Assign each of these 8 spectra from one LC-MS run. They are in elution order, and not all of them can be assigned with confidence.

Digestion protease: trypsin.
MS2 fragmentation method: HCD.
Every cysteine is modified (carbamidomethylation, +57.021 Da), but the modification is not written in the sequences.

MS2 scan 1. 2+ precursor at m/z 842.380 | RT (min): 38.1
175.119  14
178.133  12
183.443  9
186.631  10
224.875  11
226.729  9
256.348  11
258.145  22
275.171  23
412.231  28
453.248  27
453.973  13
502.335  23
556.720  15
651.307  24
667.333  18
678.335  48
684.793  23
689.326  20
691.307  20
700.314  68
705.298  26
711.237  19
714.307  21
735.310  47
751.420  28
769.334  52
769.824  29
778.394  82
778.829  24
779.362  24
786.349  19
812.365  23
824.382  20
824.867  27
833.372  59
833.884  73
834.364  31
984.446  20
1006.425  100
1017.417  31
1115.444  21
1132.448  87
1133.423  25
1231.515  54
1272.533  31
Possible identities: unassigned

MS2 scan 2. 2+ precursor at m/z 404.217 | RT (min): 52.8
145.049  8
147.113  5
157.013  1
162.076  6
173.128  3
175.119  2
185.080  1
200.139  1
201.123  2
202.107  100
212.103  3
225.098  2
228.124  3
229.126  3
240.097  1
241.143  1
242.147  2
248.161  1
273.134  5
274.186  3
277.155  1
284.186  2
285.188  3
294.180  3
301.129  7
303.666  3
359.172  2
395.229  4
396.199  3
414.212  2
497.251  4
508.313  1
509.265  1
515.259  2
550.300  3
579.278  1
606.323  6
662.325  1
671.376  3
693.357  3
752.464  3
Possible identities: none found

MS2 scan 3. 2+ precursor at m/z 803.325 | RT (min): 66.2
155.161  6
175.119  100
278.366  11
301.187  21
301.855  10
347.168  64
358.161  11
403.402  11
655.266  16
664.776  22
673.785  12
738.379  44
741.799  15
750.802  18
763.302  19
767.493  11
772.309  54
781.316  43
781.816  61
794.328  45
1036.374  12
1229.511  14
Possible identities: no peptide assigned

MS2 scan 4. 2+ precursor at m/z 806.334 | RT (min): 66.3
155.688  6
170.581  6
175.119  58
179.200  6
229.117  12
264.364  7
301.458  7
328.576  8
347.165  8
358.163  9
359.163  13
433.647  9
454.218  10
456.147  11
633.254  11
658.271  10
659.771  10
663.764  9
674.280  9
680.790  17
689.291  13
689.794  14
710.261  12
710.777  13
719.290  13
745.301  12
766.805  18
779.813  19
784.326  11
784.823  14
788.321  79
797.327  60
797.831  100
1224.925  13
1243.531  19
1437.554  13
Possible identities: no reliable match

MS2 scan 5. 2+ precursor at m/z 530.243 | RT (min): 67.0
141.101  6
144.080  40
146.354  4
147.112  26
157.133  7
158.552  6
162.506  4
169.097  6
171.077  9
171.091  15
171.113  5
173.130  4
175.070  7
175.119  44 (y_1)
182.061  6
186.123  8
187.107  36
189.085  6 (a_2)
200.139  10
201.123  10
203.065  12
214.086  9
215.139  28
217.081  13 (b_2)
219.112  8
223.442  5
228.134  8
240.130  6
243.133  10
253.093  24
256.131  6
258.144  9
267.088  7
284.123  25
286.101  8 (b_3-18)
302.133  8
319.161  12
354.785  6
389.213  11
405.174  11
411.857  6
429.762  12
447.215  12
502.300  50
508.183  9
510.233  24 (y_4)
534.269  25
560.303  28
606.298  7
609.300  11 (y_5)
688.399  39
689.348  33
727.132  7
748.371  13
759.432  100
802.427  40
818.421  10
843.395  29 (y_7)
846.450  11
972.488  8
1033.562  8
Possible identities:
1. TDSFVYGDR: 60%

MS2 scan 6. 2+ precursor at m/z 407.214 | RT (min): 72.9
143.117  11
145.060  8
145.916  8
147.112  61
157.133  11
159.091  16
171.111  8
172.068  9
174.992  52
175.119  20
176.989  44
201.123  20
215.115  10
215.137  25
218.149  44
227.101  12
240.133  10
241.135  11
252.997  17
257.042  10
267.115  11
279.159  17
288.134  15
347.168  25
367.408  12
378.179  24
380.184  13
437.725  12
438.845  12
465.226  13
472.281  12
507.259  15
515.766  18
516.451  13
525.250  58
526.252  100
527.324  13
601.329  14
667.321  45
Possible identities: none found

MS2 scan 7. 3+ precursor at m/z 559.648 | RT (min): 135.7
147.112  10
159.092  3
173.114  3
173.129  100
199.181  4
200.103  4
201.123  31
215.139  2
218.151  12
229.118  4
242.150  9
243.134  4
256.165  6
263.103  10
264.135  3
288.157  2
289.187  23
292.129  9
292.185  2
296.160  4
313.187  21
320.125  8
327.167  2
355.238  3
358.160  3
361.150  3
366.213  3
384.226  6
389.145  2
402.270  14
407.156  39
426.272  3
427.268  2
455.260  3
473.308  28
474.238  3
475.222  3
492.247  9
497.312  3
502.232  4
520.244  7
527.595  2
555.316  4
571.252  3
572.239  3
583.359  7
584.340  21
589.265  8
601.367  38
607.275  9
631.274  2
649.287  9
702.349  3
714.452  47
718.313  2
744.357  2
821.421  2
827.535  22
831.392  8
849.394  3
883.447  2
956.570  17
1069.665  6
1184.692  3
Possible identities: no peptide assigned

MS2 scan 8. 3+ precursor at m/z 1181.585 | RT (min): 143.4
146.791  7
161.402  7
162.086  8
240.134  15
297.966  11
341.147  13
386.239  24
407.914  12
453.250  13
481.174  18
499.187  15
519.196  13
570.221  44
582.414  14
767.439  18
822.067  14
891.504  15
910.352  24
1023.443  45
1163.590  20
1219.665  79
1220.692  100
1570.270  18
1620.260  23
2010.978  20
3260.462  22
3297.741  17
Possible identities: no confident match